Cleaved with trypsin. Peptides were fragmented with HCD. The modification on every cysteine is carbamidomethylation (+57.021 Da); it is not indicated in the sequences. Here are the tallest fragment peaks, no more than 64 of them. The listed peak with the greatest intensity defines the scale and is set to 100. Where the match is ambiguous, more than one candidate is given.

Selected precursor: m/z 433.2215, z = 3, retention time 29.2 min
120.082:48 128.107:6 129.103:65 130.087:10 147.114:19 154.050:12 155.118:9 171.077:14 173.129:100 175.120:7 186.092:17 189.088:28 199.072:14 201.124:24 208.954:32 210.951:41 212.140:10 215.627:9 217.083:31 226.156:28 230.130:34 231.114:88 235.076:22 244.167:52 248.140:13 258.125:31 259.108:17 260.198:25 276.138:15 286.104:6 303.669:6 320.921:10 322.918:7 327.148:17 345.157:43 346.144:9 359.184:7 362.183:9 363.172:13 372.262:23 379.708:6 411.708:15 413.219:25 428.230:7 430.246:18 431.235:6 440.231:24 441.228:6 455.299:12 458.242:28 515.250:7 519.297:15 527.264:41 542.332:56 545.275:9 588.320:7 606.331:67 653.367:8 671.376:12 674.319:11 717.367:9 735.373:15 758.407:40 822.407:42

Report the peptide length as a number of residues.
It has 11 residues.

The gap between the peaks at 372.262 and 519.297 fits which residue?
The two peaks differ by 147.035; this matches methionine (M) with oxidation, residue mass 147.035.

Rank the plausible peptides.
#1 QFSISESM(ox)KPK	very high

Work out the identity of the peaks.
Imm-F 120.082
y1-H2O 129.103
y1-NH3 130.087
y1 147.114
y2-H2O 226.156
y2 244.167
a2 248.140
b2-H2O 258.125
b2-NH3 259.108
b2 276.138
y5++ 303.669
b3-H2O 345.157
b3-NH3 346.144
y6-H2O++ 359.184
b3 363.172
y3 372.262
y7-CH4SO++ 379.708
y7++ 411.708
y4-CH4SO 455.299
b4-H2O 458.242
y4 519.297
y5-CH4SO 542.332
b5-H2O 545.275
y5-H2O 588.320
y5 606.331
y6-CH4SO 671.376
b6-H2O 674.319
y6-H2O 717.367
y6 735.373
y7-CH4SO 758.407
y7 822.407

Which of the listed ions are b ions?
b2 and b3.

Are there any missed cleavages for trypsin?
Zero.

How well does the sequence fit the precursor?
The m/z calculates to 433.2201, so the error is +3.3 ppm.

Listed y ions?
y1, y2, y3, y4, y5, y6 and y7.